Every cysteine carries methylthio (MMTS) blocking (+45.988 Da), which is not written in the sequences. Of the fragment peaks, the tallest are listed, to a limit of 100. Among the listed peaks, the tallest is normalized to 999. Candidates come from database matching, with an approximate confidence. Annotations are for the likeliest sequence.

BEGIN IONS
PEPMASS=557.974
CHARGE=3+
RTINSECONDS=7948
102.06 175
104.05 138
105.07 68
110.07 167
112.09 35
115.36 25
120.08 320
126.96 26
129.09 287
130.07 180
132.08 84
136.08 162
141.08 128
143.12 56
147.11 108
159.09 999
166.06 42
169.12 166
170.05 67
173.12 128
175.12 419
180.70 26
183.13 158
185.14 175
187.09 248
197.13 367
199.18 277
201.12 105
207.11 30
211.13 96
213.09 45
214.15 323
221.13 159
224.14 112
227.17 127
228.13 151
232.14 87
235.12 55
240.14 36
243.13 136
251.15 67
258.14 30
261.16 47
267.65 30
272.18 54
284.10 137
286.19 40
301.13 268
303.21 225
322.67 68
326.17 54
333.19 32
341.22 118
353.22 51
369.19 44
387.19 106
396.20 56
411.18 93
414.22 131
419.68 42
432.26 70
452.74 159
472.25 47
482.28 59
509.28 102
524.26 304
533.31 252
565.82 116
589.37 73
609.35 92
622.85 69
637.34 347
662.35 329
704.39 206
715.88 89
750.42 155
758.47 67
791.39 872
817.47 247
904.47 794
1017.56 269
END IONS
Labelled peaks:
- imm E, 102.06
- imm R-NH3, 112.09
- imm W, 159.09
- y1, 175.12
- a2, 214.15
- b2-H2O, 224.14
- NL internal, 228.13
- EK-H2O internal, 240.14
- IE internal, 243.13
- EK internal, 258.14
- y2-NH3, 286.19
- y2, 303.21
- y5-H2O^2+, 322.67
- NLL internal, 341.22
- y6-H2O^2+, 387.19
- y6^2+, 396.20
- LWN internal, 414.22
- y3, 432.26
- y7^2+, 452.74
- y8^2+, 509.28
- b4-H2O, 524.26
- y4, 533.31
- y9^2+, 565.82
- y10^2+, 622.85
- b5-H2O, 637.34
- y5, 662.35
- y11^2+, 715.88
- b6-H2O, 750.42
- y6, 791.39
- y7, 904.47
- y8, 1017.56
Proposed sequence: QLWNLLIEETEKR
Estimated confidence: high, 99%
PTMs: none
Calculated mass: 1670.8992 Da
Intensity explained: 55%
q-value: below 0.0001
Neutral mass: 1670.900 Da
Residues the ladder does not order: Q1-L2

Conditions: The sample was sourced from Gallus gallus. Sample details: strain: specific-pathogen-free White Leghorn; material: spleen; time: 4 days post-infection. enzyme=trypsin. Instrument used: Q Exactive.